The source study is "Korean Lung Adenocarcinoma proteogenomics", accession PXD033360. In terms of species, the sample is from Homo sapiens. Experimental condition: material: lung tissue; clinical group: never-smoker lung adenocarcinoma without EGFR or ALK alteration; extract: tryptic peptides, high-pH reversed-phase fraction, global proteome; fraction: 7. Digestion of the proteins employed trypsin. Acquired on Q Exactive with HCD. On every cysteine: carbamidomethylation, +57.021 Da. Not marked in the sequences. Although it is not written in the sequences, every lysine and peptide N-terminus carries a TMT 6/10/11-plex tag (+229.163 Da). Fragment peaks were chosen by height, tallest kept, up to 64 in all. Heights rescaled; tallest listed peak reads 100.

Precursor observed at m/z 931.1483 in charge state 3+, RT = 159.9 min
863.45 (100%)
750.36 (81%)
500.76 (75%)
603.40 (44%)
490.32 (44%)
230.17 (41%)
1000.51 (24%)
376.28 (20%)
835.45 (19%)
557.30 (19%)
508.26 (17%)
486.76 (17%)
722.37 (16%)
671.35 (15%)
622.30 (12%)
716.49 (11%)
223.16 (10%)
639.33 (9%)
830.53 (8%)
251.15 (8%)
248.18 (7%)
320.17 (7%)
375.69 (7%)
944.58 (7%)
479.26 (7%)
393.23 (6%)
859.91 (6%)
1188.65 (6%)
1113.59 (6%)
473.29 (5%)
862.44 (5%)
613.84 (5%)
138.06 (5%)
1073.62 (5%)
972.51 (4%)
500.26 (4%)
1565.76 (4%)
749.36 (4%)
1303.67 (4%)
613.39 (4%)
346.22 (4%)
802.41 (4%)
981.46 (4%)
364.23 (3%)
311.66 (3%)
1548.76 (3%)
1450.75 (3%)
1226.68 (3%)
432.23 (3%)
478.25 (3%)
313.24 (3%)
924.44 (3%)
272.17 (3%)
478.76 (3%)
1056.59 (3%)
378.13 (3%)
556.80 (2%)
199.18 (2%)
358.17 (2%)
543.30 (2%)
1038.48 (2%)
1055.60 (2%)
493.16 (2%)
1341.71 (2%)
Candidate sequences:
1. YDNQIHIIDFDDENNIINK (confidence 0.99)
Mods: only the fixed ones; Theoretical neutral mass: 2790.4230 Da; Share of listed intensity explained: 87%; Source protein: EARP and GARP complex-interacting protein 1 (EIPR1, Q53HC9); Organism: Homo sapiens; Neutral mass: 2790.423 Da
Peak identities: 223.16 IH-CO internal, 230.17 intact tag, 251.15 IH internal, 364.23 IHI internal, 376.28 y1, 378.13 DFD internal, 393.23 b1, 473.29 y2-NH3, 479.26 HIID internal, 490.32 y2, 493.16 DFDD internal, 500.76 b6++, 508.26 b2, 557.30 b7++, 603.40 y3, 613.84 b8++, 622.30 b3, 671.35 b9++, 716.49 y4, 722.37 a4, 750.36 b4, 802.41 b11++, 830.53 y5, 835.45 a5, 859.91 b12++, 863.45 b5, 924.44 b13++, 944.58 y6, 972.51 a6, 981.46 b14++, 1000.51 b6, 1038.48 b15++, 1055.60 y7-H2O, 1056.59 y7-NH3, 1073.62 y7, 1113.59 b7, 1188.65 y8, 1226.68 b8, 1303.67 y9, 1341.71 b9, 1450.75 y10, 1565.76 y11